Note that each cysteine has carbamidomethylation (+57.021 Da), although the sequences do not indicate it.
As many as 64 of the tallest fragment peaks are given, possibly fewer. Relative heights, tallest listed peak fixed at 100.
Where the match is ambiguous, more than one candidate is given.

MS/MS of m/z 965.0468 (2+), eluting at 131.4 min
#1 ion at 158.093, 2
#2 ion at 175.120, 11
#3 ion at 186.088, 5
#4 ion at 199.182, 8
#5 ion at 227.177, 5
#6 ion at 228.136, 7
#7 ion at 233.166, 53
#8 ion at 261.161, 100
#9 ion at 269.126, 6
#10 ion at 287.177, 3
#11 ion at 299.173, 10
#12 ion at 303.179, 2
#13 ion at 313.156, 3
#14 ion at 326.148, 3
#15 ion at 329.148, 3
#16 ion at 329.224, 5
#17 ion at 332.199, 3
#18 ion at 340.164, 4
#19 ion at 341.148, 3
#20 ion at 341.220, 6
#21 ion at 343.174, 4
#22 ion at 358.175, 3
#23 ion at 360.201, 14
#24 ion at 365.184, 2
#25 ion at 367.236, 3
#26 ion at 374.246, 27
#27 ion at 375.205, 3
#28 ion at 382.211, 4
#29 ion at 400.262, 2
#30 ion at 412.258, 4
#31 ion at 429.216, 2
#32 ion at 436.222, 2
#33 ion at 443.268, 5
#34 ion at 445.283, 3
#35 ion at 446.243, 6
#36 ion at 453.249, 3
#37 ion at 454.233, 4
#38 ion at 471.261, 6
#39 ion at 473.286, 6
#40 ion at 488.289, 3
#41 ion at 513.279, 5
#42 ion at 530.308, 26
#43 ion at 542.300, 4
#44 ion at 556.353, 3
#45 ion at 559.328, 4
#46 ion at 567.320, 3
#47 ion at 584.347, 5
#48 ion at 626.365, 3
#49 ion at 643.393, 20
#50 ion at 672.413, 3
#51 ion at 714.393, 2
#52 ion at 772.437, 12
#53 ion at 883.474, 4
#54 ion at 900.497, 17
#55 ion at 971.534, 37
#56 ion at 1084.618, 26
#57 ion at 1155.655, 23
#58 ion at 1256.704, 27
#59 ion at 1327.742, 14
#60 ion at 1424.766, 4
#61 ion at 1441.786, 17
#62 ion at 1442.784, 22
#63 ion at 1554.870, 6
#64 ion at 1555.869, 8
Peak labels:
ion	m/z
y1	175.120
y2	303.179
y3	360.201
y4	473.286
y5	530.308
y6	643.393
y7	772.437
y8	900.497
y9	971.534
y10	1084.618
y11	1155.655
y12	1256.704
y13	1327.742
y14	1441.786
y15	1554.870
b2	261.161
b3	374.246
b6	672.413
y1-NH3	158.093
y3-NH3	343.174
y5-NH3	513.279
y6-NH3	626.365
y8-NH3	883.474
y14-NH3	1424.766
b5-NH3	584.347
a2	233.166
int. NA	186.088
int. II-CO	199.182
int. II	227.177
int. IN	228.136
int. INA	299.173
int. AQE	329.148
int. IIN	341.220
int. NATA	358.175
int. IINA	412.258
int. FIIN	488.289
y14 M+1	1442.784
y15 M+1	1555.869
Assignment: LFIINATALAQEIGLGQR isolated at M+1 (strong, 90%)
PTMs: none | Matched intensity: 86% | Backbone bonds with an ion: 16 of 17 | Observed mass: 1928.079 Da (M+1 peak) | Order not fixed by the main ion series: L1-F2

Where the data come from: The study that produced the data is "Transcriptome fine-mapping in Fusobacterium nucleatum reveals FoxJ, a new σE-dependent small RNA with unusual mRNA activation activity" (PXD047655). Taxon: Fusobacterium nucleatum subsp. nucleatum ATCC 23726. Experimental condition: strain: ATCC 23726; material: cells; genome: NZ_CP028109.1. The digest was prepared with trypsin. The mass spectrometer used was Orbitrap Fusion, with HCD as the fragmentation method.